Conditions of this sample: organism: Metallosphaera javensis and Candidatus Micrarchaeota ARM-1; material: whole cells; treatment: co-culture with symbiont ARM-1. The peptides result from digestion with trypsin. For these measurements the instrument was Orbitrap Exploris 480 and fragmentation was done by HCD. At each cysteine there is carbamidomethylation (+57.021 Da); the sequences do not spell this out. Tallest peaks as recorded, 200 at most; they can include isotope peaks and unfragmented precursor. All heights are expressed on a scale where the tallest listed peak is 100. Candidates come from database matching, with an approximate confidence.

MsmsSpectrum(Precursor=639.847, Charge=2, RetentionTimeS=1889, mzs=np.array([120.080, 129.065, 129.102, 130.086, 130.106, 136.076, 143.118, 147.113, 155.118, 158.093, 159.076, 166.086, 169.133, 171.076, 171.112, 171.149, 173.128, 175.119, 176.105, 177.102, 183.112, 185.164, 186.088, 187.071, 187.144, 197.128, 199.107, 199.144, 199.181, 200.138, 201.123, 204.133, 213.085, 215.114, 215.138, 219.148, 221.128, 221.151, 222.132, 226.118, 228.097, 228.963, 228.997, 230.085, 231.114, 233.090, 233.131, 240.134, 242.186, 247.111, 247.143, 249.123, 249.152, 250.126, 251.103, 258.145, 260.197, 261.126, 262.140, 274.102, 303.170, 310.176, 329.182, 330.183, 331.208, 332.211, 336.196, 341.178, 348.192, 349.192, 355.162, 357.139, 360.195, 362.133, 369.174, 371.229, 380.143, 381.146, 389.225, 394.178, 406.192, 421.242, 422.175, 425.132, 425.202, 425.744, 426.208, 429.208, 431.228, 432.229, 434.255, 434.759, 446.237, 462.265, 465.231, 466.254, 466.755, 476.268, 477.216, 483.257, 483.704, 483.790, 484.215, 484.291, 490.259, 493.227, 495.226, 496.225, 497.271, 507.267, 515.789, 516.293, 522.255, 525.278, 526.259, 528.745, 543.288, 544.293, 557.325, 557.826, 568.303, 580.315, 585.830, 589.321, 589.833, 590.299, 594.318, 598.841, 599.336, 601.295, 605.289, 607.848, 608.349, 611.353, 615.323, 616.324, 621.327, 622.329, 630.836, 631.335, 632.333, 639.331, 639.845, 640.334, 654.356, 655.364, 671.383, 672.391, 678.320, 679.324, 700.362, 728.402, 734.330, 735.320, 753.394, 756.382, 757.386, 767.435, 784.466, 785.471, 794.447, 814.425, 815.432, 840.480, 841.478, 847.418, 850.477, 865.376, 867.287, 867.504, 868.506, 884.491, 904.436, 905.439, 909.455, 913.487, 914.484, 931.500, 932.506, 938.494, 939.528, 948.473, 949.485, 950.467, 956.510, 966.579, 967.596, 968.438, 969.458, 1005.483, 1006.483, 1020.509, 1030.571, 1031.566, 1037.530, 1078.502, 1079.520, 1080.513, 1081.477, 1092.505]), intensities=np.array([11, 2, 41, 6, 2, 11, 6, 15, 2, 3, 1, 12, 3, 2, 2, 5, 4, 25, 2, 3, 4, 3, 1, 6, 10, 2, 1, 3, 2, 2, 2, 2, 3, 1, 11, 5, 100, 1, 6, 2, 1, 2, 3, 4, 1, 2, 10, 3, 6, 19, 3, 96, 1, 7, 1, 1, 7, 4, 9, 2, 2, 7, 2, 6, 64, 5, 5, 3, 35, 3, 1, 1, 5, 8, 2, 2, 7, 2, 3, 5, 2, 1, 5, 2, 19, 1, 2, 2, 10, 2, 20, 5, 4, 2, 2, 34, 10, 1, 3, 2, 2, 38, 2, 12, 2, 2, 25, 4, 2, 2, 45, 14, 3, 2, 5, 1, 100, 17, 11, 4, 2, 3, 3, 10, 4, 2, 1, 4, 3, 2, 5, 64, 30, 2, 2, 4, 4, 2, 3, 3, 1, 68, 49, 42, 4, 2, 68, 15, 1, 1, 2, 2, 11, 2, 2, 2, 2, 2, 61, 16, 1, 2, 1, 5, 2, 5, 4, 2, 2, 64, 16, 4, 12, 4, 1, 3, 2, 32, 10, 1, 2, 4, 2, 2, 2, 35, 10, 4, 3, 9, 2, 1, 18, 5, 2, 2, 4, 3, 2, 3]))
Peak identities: 175.119 -> y(1) | 331.208 -> y(3) | 446.237 -> y(4) | 543.288 -> y(5) | 671.383 -> y(6) | 336.196 -> y(6)^2+ | 784.466 -> y(7) | 931.500 -> y(8) | 466.254 -> y(8)^2+ | 1030.571 -> y(9) | 515.789 -> y(9)^2+ | 589.321 -> y(10)^2+ | 249.123 -> b(2) | 348.192 -> b(3) | 495.226 -> b(4) | 158.093 -> y(1)-NH3 | 429.208 -> y(4)-NH3 | 525.278 -> y(5)-H2O | 526.259 -> y(5)-NH3 | 654.356 -> y(6)-NH3 | 767.435 -> y(7)-NH3 | 867.504 -> y(8)-CH4SO | 913.487 -> y(8)-H2O | 434.255 -> y(8)-CH4SO^2+ | 483.790 -> y(9)-CH4SO^2+ | 557.325 -> y(10)-CH4SO^2+ | 580.315 -> y(10)-H2O^2+ | 231.114 -> b(2)-H2O | 330.183 -> b(3)-H2O | 431.228 -> b(4)-CH4SO | 477.216 -> b(4)-H2O | 590.299 -> b(5)-H2O | 360.195 -> b(6)-NH3^2+ | 884.491 -> b(8)-CH4SO | 221.128 -> a(2) | 607.848 -> prec-CH4SO^2+ | 630.836 -> prec-H2O^2+ | 639.845 -> prec^2+ | 213.085 -> internal PD | 219.148 -> internal FV-CO | 233.131 -> internal M[Oxidation]I-CO | 242.186 -> internal IK | 247.111 -> internal VM[Oxidation] | 247.143 -> internal FV | 261.126 -> internal M[Oxidation]I | 369.174 -> internal PDGV | 394.178 -> internal FVM[Oxidation] | 120.080 -> imm(F) | 222.132 -> a(2) isotope | 250.126 -> b(2) isotope | 332.211 -> y(3) isotope | 349.192 -> b(3) isotope | 432.229 -> b(4)-CH4SO isotope | 434.759 -> y(8)-CH4SO^2+ isotope | 466.755 -> y(8)^2+ isotope | 484.291 -> y(9)-CH4SO^2+ isotope | 496.225 -> b(4) isotope | 516.293 -> y(9)^2+ isotope | 544.293 -> y(5) isotope | 557.826 -> y(10)-CH4SO^2+ isotope | 608.349 -> prec-CH4SO^2+ isotope | 631.335 -> prec-H2O^2+ isotope | 655.364 -> y(6)-NH3 isotope | 672.391 -> y(6) isotope | 785.471 -> y(7) isotope | 868.506 -> y(8)-CH4SO isotope | 914.484 -> y(8)-H2O isotope | 932.506 -> y(8) isotope | 1031.566 -> y(9) isotope
Putative peptide: TFVM[Oxidation]IKPDGVR [99%]
PTMs: oxidation on M4
Calculated mass: 1277.6802 Da
Share of listed intensity explained: 68%
Bond coverage: 9 of 10
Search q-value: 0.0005
Measured neutral mass: 1277.679 Da